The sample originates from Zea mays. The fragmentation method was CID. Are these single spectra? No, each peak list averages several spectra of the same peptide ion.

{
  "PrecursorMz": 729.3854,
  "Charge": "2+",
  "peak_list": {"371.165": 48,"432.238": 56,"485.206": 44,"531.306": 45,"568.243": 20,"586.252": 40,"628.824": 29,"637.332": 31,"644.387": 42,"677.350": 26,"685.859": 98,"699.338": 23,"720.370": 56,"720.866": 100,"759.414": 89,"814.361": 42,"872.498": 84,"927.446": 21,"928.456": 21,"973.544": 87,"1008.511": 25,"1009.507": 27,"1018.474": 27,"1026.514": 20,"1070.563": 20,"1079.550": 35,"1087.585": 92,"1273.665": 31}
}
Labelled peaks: {"b3": 371.165, "y4": 432.238, "b4": 485.206, "y5": 531.306, "b5-H2O": 568.243, "b5": 586.252, "y11-NH3^2": 628.824, "y11^2": 637.332, "y6": 644.387, "y12-NH3^2": 677.350, "y12^2": 685.859, "b6": 699.338, "prec-H2O^2": 720.370, "prec-NH3^2": 720.866, "y7": 759.414, "b7": 814.361, "y8": 872.498, "b8": 927.446, "b8 M+1": 928.456, "y9": 973.544, "b9-H2O": 1008.511, "b9-H2O M+1": 1009.507, "b9": 1026.514, "y10-NH3": 1070.563, "y10": 1087.585, "y11": 1273.665}
Rank 1: SPWNTLDIVGEVK
Estimated confidence: near certain
Next best: none close
PTMs: none
Elemental formula: C66H104N16O21
Share of listed intensity explained: 95%
Cleavages seen: 9 of 12